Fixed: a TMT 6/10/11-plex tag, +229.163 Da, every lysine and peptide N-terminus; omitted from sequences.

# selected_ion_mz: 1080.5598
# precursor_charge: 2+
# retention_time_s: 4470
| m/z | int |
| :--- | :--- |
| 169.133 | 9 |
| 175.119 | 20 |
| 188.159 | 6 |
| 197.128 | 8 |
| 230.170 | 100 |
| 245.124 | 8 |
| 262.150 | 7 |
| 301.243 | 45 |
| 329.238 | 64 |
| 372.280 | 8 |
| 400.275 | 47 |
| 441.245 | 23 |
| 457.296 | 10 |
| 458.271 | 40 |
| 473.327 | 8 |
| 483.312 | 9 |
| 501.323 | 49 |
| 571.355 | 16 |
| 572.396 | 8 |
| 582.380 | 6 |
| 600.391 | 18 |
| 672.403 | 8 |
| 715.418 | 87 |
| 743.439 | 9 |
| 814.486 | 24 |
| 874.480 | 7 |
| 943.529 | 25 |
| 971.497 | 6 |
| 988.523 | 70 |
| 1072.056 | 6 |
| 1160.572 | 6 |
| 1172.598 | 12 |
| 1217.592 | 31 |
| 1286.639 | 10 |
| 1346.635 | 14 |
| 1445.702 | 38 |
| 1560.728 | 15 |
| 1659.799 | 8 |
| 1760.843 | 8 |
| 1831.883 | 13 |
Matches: {"VATVDVEGGDNMATLPVSR": 0.99}
Modified residues: only the fixed ones | Formula: C88[13C]4H155N24[15N]O32S | Calculated mass: 2159.1095 Da | Precursor mass error: -2.1 ppm | Protein: Otopetrin-like a, isoform A (OtopLa, Q9W4A6) | Precursor neutral mass: 2159.105 Da
Peak identities: 169.133 internal PV-CO, 175.119 y1+, 197.128 internal PV, 230.170 cleaved tag, 245.124 y2-NH3+, 262.150 y2+, 301.243 a1+, 329.238 b1+, 372.280 a2+, 400.275 b2+, 441.245 y4-NH3+, 458.271 y4+, 473.327 a3+, 483.312 b3-H2O+, 501.323 b3+, 571.355 y5+, 572.396 a4+, 582.380 b4-H2O+, 600.391 b4+, 672.403 y6+, 715.418 b5+, 743.439 y7+, 814.486 b6+, 874.480 y8+, 943.529 b7+, 971.497 y9-NH3+, 988.523 y9+, 1072.056 prec-NH3++, 1160.572 y11+, 1172.598 b10+, 1217.592 y12+, 1286.639 b11+, 1346.635 y13+, 1445.702 y14+, 1560.728 y15+, 1659.799 y16+, 1760.843 y17+, 1831.883 y18+

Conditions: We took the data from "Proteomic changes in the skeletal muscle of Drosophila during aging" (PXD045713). Species: Drosophila melanogaster. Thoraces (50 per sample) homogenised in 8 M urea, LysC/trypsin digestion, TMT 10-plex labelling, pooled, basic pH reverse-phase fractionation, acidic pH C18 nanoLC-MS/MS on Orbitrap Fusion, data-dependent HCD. Experimental condition: run type: fraction series; strain: w1118; material: thorax (skeletal muscle), male; mixed conditions: age 1 week and 8 weeks; fraction: 10. The enzyme used for digestion was trypsin. Instrument: Orbitrap Fusion (fragmentation by HCD).